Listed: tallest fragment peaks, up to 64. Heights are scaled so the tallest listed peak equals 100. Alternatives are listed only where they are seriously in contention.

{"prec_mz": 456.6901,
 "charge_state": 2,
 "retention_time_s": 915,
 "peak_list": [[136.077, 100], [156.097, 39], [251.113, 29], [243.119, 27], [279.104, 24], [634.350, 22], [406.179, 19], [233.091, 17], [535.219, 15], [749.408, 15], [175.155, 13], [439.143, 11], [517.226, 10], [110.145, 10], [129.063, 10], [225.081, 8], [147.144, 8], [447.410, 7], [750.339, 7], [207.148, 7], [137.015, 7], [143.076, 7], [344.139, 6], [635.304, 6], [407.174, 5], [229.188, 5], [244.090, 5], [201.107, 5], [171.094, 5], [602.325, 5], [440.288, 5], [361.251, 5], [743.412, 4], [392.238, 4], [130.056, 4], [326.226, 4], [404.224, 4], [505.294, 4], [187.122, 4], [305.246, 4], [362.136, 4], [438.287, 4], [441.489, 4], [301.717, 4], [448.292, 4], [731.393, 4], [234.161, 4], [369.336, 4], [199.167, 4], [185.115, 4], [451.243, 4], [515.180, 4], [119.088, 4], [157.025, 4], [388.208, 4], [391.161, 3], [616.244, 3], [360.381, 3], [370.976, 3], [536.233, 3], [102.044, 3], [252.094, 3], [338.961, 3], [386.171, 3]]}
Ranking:
1) YDVEYSH 0.75
Observed mass: 911.366 Da
Peaks accounted for: 136.077: immonium Y, 279.104: b2+, 406.179: y3+, 535.219: y4+

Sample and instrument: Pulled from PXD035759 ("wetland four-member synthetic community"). Cell pellets lysed in SDS/DTT buffer at 60 °C, TCA/acetone precipitation, filter-aided sample preparation with Trypsin/LysC digestion; 2D-LC-MS/MS, label-free, on an Orbitrap instrument. Conditions of this sample: organism: Ruminiclostridium cellulolyticum + Desulfovibrio vulgaris + Methanospirillum hungatei + Methanosaeta concilii; strain: H10 + Hildenborough + JF-1 + GP6; material: cells (quad-culture cell pellet); medium: modified VM medium with 10 g/L cellulose. The digest was prepared with trypsin. Mass spectrometer LTQ Orbitrap Elite, fragmentation HCD.